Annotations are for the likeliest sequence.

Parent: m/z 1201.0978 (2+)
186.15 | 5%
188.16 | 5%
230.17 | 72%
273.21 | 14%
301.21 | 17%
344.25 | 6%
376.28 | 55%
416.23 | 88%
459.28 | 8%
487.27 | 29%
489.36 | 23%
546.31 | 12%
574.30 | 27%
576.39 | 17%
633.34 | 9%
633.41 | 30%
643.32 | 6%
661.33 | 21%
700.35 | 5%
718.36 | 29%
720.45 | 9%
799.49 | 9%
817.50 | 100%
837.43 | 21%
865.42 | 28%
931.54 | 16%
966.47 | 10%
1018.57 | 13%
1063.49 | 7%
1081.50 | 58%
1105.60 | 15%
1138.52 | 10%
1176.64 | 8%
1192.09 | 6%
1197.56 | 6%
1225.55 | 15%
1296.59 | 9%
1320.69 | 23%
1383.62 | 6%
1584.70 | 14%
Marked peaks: {"y1": 376.28, "y2": 489.36, "y3": 576.39, "y4": 633.41, "y5": 720.45, "y6": 817.50, "y7": 931.54, "y8": 1018.57, "y9": 1105.60, "y10": 1176.64, "y12": 1320.69, "b1": 301.21, "b2": 416.23, "b3": 487.27, "b4": 574.30, "b5": 661.33, "b6": 718.36, "b7": 865.42, "b8": 966.47, "b9": 1081.50, "b10": 1138.52, "b11": 1225.55, "b12": 1296.59, "b13": 1383.62, "b15": 1584.70, "y6-H2O": 799.49, "b5-H2O": 643.32, "b6-H2O": 700.35, "b9-H2O": 1063.49, "a1": 273.21, "a3": 459.28, "a4": 546.31, "a5": 633.34, "a7": 837.43, "a11": 1197.56, "precursor-H2O++": 1192.09, "whole tag": 230.17}
What it could be:
1. (tmt)-ADASSGFTDGSASSNPSGSLK(tmt) - 99%
Elemental formula: C94[13C]8H163N25[15N]2O39
Theoretical neutral mass: 2400.1811 Da
Precursor mass error: -0.0 ppm
Matched intensity: 98%
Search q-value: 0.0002
Organism: Drosophila melanogaster
Precursor neutral mass: 2400.181 Da
Residues whose order the peaks leave open: none

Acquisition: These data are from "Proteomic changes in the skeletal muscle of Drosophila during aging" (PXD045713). Species of origin: Drosophila melanogaster. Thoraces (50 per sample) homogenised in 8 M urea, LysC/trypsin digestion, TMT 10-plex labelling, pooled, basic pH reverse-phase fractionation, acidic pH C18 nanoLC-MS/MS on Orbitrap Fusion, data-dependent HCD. Sample conditions: run type: fraction series; strain: w1118; material: thorax (skeletal muscle), male; mixed conditions: age 1 week and 8 weeks; fraction: 11. Digestion was done with trypsin. How were the spectra acquired? On Orbitrap Fusion, using HCD.